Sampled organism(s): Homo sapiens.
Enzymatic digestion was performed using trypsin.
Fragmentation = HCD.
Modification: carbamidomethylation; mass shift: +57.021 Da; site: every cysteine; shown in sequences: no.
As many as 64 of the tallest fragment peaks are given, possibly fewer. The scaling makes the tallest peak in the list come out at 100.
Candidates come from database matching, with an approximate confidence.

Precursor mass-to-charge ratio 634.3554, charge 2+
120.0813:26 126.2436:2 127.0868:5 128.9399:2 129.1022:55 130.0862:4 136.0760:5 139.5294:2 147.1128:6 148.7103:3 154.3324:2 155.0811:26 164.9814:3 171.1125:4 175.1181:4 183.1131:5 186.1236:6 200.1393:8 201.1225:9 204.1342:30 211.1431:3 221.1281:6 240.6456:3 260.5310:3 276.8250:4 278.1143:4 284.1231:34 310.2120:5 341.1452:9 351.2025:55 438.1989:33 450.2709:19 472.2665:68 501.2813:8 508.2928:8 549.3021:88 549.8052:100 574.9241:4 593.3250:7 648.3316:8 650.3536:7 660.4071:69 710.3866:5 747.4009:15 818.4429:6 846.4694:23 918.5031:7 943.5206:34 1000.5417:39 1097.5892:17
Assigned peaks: 147.1128 = y1 | 204.1342 = y2 | 351.2025 = y3 | 450.2709 = y4 | 660.4071 = y6 | 846.4694 = y8 | 943.5206 = y9 | 472.2665 = y9++ | 1000.5417 = y10 | 1097.5892 = y11 | 549.3021 = y11++ | 171.1125 = b1 | 818.4429 = b8 | 129.1022 = y1-H2O | 130.0862 = y1-NH3 | 186.1236 = y2-H2O | 127.0868 = internal PG-CO | 155.0811 = internal PG | 211.1431 = internal PL | 284.1231 = internal PGE | 310.2120 = internal PLV | 341.1452 = internal GPGE | 438.1989 = internal PGPGE | 593.3250 = internal PGEPLV | 120.0813 = imm. F | 549.8052 = y11++ isotope
Possible peptides:
#1 [Acetyl]-KPGPGEPLVFGK - 99%
Mods: acetylation on the N-terminus; Mass error: -0.8 ppm; Organism: Homo sapiens; Order taken from the database: G5-E6, P7-L8